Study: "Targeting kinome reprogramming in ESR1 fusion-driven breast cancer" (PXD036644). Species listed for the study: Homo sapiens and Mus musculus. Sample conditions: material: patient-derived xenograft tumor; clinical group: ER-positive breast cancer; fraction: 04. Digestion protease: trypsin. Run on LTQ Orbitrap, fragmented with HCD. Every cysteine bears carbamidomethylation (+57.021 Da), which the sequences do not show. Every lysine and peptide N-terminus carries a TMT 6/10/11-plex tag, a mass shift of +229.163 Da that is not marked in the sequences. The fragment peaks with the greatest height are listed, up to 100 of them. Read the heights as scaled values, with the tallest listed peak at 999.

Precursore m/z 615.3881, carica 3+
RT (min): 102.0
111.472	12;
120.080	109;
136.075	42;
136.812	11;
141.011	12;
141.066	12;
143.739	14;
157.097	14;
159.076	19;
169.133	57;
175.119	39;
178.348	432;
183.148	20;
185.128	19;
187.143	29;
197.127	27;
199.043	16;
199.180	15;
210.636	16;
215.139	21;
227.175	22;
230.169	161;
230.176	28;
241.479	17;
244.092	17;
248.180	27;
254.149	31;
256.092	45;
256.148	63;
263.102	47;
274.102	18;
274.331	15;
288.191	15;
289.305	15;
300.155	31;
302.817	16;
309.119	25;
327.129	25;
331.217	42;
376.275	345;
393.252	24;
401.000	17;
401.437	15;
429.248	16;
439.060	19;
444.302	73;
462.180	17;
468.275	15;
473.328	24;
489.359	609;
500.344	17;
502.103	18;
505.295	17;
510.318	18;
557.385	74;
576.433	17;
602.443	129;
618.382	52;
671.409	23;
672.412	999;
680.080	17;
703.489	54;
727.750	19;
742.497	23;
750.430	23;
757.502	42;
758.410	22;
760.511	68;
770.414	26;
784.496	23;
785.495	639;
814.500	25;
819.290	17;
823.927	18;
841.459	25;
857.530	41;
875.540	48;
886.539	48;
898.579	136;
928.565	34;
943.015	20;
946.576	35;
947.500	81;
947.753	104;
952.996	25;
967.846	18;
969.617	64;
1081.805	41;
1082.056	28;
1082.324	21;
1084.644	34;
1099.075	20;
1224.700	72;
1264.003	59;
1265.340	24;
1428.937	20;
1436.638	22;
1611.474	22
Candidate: TLLDILADGTILK, probability 99%
Monoisotopic mass: 1843.1436 Da
Mass error: -0.6 ppm
Share of listed intensity explained: 65%
Bonds covered: 12 of 12
Protein: Exonuclease 3'-5' domain-containing protein 2 (EXD2, Q9NVH0)
Position in protein: 151-163
Observed mass: 1843.142 Da
Residues the ladder does not order: none
Peak labels:
internal GT-18 141.066
internal GT 159.076
internal LA 185.128
internal TI-28 187.143
internal TI-18 197.127
internal LL-28 199.180
internal TI 215.139
internal LL 227.175
tag ion 230.169
internal ADG 244.092
internal DGT-18 256.092
internal DGT 274.102
internal LAD 300.155
b1 331.217
y1 376.275
b2 444.302
y2 489.359
b3 557.385
y3 602.443
b4 672.412
y4 703.489
y5-18 742.497
a5 757.502
y5 760.511
b5 785.495
y6-18 857.530
y6 875.540
b6 898.579
y7-18 928.565
y7 946.576
b7 969.617
b8 1084.644
b10-18 1224.700